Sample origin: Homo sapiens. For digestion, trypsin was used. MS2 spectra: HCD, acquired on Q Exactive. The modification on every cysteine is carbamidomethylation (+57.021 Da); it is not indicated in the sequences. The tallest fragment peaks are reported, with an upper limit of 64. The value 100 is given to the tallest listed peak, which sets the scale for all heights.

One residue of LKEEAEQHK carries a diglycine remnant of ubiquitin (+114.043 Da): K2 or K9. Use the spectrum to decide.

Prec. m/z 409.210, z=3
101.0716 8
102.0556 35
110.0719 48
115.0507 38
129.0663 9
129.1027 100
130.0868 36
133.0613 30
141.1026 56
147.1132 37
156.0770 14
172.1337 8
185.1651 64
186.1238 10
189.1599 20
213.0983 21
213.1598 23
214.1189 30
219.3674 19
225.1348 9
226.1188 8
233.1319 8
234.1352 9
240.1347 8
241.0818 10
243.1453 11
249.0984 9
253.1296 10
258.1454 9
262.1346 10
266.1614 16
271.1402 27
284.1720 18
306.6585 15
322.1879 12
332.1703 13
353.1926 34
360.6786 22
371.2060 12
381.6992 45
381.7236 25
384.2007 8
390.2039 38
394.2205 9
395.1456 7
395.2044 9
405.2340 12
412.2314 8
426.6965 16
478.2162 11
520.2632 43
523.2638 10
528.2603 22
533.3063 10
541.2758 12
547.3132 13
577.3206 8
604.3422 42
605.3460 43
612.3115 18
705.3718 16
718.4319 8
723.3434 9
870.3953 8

A fit to y1 at 147.1132, y4 2+ at 271.1402 and y5 at 612.3115 is obtained with K2 and not with K9. It sits on K2: LK(gg)EEAEQHK.

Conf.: 95%
Fragment annotation: 101.07 -> imm(Q); 102.06 -> imm(E); 110.07 -> imm(H); 129.10 -> y1-H2O; 130.09 -> y1-NH3; 147.11 -> y1; 234.14 -> b3-H2O 2+; 262.13 -> y4-H2O 2+; 266.16 -> y2-H2O; 271.14 -> y4 2+; 284.17 -> y2; 306.66 -> y5 2+; 394.22 -> y3-H2O; 395.20 -> y3-NH3; 412.23 -> y3; 426.70 -> y7-H2O 2+; 523.26 -> y4-H2O; 541.28 -> y4; 612.31 -> y5; 723.34 -> y6-H2O; 870.40 -> y7